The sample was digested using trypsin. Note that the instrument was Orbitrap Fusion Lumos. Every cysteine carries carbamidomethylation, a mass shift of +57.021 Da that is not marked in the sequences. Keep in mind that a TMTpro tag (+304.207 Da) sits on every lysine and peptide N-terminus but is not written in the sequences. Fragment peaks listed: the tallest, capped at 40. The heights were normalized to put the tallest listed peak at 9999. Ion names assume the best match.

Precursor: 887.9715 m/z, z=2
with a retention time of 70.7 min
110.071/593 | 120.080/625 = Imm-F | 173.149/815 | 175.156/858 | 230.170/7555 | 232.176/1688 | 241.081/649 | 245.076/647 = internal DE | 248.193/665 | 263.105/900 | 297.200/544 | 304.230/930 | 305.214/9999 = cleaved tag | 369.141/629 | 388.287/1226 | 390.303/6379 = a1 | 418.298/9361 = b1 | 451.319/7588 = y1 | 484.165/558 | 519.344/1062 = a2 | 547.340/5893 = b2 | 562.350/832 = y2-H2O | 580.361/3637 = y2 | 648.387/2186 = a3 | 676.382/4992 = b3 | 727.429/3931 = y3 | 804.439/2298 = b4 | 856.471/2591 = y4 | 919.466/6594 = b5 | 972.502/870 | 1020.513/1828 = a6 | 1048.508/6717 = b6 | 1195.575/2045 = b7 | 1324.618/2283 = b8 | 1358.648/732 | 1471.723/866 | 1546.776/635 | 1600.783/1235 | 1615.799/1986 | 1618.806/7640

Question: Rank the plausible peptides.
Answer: LEEQDEFEK (prob. 0.99)